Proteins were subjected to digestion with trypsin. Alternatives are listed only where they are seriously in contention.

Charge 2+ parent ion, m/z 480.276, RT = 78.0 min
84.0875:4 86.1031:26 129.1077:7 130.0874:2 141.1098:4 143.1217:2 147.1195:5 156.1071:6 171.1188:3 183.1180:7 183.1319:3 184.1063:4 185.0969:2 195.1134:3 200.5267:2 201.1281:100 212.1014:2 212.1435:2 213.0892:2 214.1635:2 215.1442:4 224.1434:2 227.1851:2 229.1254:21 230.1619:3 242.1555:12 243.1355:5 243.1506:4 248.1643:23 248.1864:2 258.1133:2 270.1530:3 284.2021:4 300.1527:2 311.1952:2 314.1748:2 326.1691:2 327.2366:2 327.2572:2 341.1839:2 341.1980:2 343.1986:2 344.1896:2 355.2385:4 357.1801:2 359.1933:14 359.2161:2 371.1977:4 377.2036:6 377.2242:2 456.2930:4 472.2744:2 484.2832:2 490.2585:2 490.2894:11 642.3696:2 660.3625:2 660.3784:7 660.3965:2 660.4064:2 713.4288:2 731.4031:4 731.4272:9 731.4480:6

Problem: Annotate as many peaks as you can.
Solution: y(2) at 248.1643, y(3) at 377.2036, y(4) at 490.2894, y(6) at 660.3965, y(7) at 731.4272, b(2) at 229.1254, b(3) at 300.1527, b(4) at 357.1801, y(1)-NH3 at 130.0874, y(3)-H2O at 359.1933, y(4)-H2O at 472.2744, y(6)-H2O at 642.3696, y(7)-H2O at 713.4288, a(2) at 201.1281, int(LE-CO) at 215.1442, int(LAG) at 242.1555, int(LE) at 243.1355, int(GIL) at 284.2021, int(LAGI) at 355.2385

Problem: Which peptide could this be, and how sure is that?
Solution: DLAGILETK - high, 99%

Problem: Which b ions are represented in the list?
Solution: b2, b3 and b4.

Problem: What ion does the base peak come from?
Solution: The peak at m/z 201.1281 is the ion a(2), which here means the first 2 residues (DL), charge 1+, minus CO.

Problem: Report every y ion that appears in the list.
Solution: y2, y3, y4, y6 and y7.